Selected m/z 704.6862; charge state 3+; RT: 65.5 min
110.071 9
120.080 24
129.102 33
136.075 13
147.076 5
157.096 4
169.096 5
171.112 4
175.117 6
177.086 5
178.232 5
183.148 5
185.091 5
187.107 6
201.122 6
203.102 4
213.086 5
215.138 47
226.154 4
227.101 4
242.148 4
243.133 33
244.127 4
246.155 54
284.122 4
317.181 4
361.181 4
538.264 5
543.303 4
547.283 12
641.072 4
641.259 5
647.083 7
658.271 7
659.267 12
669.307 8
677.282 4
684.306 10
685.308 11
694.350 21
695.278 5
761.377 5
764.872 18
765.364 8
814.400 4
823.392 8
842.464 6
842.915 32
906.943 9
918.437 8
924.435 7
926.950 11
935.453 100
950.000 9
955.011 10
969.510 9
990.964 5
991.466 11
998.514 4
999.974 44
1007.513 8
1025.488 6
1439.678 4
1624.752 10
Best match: IEGQGVFREATTEFSVDAR (confidence 99%)
Modifications: none | Calculated monoisotopic mass: 2111.0283 Da | Share of listed intensity explained: 68% | Bonds covered: 14 of 18 | Protein match: Filamin-A (FLNA, P21333) | Measured neutral mass: 2111.037 Da | Residues whose order the peaks leave open: F7-A10, S15-V16
Marked peaks:
- 120.080: immonium F
- 129.102: int. GV-CO
- 157.096: int. GV
- 169.096: int. SV-H2O
- 175.117: y1
- 185.091: int. TT-H2O
- 187.107: int. SV
- 203.102: int. TT
- 215.138: a2
- 243.133: b2
- 246.155: y2
- 361.181: y3
- 547.283: y5
- 694.350: y6
- 764.872: y13++
- 814.400: y14++
- 823.392: y7
- 842.915: y15++
- 906.943: y16++
- 924.435: y8
- 926.950: y17-NH3++
- 935.453: y17++
- 990.964: y18-H2O++
- 991.466: y18-NH3++
- 999.974: y18++
- 1025.488: y9

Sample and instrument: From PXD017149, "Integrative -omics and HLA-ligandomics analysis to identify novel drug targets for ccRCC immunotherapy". Sample: Homo sapiens. Sample details: material: tumor tissue; clinical group: clear cell renal cell carcinoma; extract: HLA class II peptides (Tü39 and L243 immunoprecipitation). No protease step here; the peptides were measured undigested. Setup: LTQ Orbitrap, HCD.